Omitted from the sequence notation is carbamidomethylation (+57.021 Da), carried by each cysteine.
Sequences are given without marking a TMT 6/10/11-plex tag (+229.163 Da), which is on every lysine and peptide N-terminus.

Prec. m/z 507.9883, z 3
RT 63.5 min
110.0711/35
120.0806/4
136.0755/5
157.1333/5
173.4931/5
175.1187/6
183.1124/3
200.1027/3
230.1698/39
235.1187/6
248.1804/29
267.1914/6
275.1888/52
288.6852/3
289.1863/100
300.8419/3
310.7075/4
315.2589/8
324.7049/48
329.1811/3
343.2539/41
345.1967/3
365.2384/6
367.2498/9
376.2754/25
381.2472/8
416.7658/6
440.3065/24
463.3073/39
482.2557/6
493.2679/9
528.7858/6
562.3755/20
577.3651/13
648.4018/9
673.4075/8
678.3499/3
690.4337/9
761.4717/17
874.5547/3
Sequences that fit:
1. IPHAIAQVSK, probability 99%
Mods: only the fixed ones | Molecular formula: C64[13C]8H122N16[15N]2O17 | Precursor error: -0.9 ppm | Share of listed intensity explained: 73% | Bond coverage: 9 of 9 | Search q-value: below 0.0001 | Precursor neutral mass: 1520.943 Da | Order not shown by the fragments: none
Peak identities: {"Imm-H": 110.0711, "internal-AQ": 200.1027, "tag ion": 230.1698, "internal-PH": 235.1187, "b3^2": 289.1863, "a1": 315.2589, "b4^2": 324.7049, "b1": 343.2539, "y1": 376.2754, "b5^2": 381.2472, "b6^2": 416.7658, "b2": 440.3065, "y2": 463.3073, "y3": 562.3755, "b3": 577.3651, "b4": 648.4018, "y4-NH3": 673.4075, "y4": 690.4337, "y5": 761.4717, "y6": 874.5547}

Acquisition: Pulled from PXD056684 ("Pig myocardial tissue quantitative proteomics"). In terms of species, the sample is from Sus scrofa domesticus. Sample details: strain: Large White; material: myocardial tissue. The protease here was trypsin. Recorded with HCD fragmentation (instrument: Orbitrap Fusion).